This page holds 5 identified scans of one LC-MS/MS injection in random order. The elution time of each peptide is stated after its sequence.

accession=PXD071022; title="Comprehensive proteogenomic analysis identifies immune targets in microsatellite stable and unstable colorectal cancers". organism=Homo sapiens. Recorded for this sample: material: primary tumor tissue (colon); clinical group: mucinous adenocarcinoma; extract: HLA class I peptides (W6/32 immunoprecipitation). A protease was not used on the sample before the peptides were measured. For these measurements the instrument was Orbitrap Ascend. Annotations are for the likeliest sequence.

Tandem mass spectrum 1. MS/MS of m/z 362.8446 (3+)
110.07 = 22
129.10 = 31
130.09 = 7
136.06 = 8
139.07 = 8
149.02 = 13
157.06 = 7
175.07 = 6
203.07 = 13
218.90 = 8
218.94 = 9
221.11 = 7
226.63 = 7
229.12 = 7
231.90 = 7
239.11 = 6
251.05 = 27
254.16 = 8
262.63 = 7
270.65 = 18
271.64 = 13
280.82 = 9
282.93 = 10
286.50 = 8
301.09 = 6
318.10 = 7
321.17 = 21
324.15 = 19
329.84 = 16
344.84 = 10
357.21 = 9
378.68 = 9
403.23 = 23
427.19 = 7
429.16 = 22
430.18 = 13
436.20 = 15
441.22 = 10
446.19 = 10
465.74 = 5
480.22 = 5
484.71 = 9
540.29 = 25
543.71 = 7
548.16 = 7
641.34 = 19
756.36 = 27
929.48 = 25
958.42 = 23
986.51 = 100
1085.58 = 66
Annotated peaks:
y3 +REV	403.23
y4 +H	540.29
y4^2+	270.65
y5 +T	641.34
y5^2+	321.17
y6 +D	756.36
y6^2+	378.68
y7^2+ +D	436.20
y8 +S	958.42
b4	446.19
y2-H2O	229.12
y7-H2O^2+	427.19
b4-NH3	429.16
int SDD	318.10
imm(H)	110.07
Leading candidate: KSDDTHREV, probability 99%
Elution time: 9.3 minutes

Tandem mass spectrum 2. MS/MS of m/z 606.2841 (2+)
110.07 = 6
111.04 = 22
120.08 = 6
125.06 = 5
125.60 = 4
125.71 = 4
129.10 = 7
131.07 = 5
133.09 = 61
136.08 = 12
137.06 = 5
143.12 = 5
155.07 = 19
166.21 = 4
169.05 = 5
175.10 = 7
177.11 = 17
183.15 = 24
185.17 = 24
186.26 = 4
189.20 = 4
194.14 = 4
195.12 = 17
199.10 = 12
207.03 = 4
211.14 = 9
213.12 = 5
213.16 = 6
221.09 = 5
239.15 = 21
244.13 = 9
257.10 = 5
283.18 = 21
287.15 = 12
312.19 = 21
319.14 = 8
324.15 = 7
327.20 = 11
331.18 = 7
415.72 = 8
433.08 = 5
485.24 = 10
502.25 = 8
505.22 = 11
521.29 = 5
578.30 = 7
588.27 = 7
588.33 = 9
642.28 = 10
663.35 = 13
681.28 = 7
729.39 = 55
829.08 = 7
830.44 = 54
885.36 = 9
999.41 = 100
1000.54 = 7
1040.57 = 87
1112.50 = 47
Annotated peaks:
y2 +HY	319.14
y3 +W	505.22
y4 +H	642.28
y6 +DQ	885.36
y7 +N	999.41
y8 +L	1112.50
b2 +VL	213.16
b3 +N	327.20
a2	185.17
imm(H)	110.07
imm(Y)	136.08
Leading candidate: VLNDQHWHY, probability 99%
Elution time: 56.4 minutes

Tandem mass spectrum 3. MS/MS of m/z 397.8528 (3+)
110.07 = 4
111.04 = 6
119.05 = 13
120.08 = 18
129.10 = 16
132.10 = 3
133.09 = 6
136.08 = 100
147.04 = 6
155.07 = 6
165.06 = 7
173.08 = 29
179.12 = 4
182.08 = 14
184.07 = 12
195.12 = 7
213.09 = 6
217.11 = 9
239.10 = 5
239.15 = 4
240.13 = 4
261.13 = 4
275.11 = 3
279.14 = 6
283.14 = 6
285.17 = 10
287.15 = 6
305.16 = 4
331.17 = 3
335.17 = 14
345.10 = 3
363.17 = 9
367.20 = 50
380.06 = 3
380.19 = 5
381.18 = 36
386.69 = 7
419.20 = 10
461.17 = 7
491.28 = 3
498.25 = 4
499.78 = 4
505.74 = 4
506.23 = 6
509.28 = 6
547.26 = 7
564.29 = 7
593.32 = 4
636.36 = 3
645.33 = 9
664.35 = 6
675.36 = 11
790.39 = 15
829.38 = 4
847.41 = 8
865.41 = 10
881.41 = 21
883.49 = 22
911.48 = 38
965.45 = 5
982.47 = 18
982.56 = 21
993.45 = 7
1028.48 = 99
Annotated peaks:
y1 +Y	182.08
y2 +G	239.10
y7	881.41
y8 +F	1028.48
b8^2+	505.74
y8-NH3^2+	506.23
b8-NH3	993.45
a2	283.14
int FRD	419.20
int FRDQ	547.26
imm(F)	120.08
imm(Y)	136.08
Leading candidate: YFRDQKDGY, probability 99%
Elution time: 32.8 minutes

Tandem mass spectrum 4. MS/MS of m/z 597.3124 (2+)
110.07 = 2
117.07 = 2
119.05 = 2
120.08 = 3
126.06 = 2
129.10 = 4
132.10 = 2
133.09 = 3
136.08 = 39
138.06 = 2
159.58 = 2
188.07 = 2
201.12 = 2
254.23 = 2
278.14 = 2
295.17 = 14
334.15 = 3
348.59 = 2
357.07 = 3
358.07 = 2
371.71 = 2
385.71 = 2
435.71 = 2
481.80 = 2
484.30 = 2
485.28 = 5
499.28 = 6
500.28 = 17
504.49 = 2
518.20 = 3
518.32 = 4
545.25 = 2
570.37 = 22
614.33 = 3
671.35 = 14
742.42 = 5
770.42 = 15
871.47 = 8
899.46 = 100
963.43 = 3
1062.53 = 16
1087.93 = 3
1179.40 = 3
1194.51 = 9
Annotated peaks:
y1 +I	132.10
y2 +Y	295.17
b4	485.28
b5 +E	614.33
b6 +G	671.35
b7 +V	770.42
b7^2+	385.71
b8 +E	899.46
b9 +Y	1062.53
a7	742.42
a8	871.47
int IS	201.12
imm(Y)	136.08
Leading candidate: RQISEGVEYI, probability 99%
Elution time: 65.4 minutes

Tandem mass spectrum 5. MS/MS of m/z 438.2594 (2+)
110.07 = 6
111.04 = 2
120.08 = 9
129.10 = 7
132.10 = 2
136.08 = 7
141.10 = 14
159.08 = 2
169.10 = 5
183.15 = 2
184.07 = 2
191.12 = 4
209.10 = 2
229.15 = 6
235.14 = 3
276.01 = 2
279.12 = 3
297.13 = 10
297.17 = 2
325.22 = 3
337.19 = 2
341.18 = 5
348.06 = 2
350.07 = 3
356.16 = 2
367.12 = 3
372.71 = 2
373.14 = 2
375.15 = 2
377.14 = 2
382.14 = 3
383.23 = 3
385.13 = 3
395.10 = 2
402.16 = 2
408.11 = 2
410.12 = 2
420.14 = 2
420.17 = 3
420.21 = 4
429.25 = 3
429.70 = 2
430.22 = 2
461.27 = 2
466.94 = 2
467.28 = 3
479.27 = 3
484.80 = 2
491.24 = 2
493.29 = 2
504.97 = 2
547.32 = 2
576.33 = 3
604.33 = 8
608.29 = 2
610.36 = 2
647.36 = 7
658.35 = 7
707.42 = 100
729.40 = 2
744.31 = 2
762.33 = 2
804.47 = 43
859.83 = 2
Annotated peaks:
y1 +L	132.10
y2 +P	229.15
y4 +PG	383.23
y6 +RA	610.36
y7 +P	707.42
y8 +P	804.47
b2 +AP	169.10
b5 +PRA	493.29
b7 +PG	647.36
b8^2+ +P	372.71
y6-NH3^2+	297.17
a2	141.10
precursor-H2O^2+	429.25
int PRAPG	479.27
int PPRAPG	576.33
Leading candidate: APPRAPGPL, probability 99%
Elution time: 45.4 minutes